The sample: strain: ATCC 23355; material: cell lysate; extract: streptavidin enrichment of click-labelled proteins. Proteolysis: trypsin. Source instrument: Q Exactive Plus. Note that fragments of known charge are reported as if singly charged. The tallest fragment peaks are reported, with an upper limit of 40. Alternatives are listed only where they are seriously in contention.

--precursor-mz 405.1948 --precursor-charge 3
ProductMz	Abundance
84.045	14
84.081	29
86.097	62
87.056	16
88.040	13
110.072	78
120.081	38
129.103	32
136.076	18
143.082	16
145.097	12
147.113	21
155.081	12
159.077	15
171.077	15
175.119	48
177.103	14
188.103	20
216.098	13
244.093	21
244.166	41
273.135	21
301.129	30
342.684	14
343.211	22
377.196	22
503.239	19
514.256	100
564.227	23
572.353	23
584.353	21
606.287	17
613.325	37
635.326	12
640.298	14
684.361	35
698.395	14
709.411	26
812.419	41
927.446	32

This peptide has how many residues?
Length: 12 residues.

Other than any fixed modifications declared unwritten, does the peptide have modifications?
The answer is no.

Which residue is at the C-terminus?
Residue: arginine (R).

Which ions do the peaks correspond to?
175.119 -> y1 +R, 377.196 -> y3 +AM, 514.256 -> y4 +H, 613.325 -> y5 +V, 684.361 -> y6 +A, 342.684 -> y6 2+, 812.419 -> y8 +GA, 927.446 -> y9 +D, 216.098 -> b2 +NT, 87.056 -> a1, 188.103 -> a2, 143.082 -> int(AA), 244.093 -> int(ADG), 88.040 -> imm. D, 110.072 -> imm. H

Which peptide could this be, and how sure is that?
NTADGAAVHAMR (0.99)

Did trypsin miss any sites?
No.